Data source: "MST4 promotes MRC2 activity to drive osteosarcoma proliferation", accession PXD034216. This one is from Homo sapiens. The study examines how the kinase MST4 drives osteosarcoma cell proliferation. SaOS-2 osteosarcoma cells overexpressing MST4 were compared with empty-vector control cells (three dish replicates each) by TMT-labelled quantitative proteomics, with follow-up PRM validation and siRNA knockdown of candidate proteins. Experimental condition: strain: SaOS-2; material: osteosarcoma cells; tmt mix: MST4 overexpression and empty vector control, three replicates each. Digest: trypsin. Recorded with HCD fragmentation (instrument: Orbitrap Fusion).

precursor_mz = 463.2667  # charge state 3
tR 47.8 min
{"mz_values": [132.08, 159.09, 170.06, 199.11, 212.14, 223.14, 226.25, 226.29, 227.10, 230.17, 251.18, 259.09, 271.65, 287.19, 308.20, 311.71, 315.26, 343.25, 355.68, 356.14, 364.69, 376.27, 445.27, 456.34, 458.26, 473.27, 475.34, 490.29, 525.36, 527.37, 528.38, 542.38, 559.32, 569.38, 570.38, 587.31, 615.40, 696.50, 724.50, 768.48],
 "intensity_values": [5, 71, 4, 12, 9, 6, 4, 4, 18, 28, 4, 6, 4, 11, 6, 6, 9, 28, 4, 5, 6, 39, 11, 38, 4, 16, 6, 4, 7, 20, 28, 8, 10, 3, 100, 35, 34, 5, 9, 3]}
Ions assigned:
mz,ion
159.09,imm(W)
230.17,intact tag
287.19,b1
308.20,y4++
376.27,y1
445.27,a2
473.27,b2
475.34,y2
559.32,a3
587.31,b3
615.40,y4
Best hit: [TMT6plex]-GWNWGT[Dehydrated]VK[TMT6plex], 0.90
Modified residues: a TMT 6/10/11-plex tag on the N-terminus, dehydration on T6 and a TMT 6/10/11-plex tag on K8
Chemical formula: C61[13C]8H100N14[15N]2O14
Precursor error: -2.3 ppm
Intensity explained: 42%
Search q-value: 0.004
From protein: FACT complex subunit SSRP1 (SSRP1, Q08945)
Protein positions: 106-113
Observed mass: 1386.778 Da